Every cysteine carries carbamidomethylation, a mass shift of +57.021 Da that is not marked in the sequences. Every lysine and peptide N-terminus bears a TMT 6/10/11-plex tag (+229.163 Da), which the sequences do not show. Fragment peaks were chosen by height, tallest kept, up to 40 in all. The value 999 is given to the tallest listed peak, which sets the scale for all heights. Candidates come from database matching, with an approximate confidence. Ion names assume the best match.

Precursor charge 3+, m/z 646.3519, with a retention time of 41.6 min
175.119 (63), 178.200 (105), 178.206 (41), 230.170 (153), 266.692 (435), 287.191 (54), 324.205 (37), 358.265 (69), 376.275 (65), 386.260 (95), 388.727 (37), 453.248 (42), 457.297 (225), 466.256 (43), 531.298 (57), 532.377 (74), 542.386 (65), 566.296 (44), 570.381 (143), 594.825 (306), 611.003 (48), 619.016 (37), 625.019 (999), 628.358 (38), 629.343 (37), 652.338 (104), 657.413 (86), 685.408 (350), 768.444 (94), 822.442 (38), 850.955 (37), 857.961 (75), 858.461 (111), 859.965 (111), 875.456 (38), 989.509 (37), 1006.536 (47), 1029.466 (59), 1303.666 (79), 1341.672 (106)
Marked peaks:
175.119 y1 +R
532.377 y2 +K
266.692 y2++
324.205 y3++ +D
388.727 y4++ +E
453.248 y5++ +E
1006.536 y6 +T
287.191 b1 +G
386.260 b2 +V
457.297 b3 +A
570.381 b4 +I
685.408 b5 +N[Deamidated]
989.509 y6-NH3
1303.666 y9-CH4SO
768.444 b6-CH4SO
1341.672 b11-CH4SO
358.265 a2
542.386 a4
657.413 a5
625.019 p-CH4SO+++
230.170 intact tag
Candidates, best first:
1. GVAIN[Deamidated]M[Oxidation]VTEEDKR - 99%
PTMs: deamidation on N5 and oxidation on M6
Monoisotopic mass: 1936.0341 Da
Intensity explained: 70%
Backbone bonds with an ion: 11 of 12
Source protein: Eukaryotic initiation factor 4A-I (Eif4a1, P60843)
Precursor neutral mass: 1936.034 Da

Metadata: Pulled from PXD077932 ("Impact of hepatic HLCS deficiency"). In terms of species, the sample is from Mus musculus. The proteins underwent trypsin digestion. Acquisition: HCD on Orbitrap Fusion Lumos.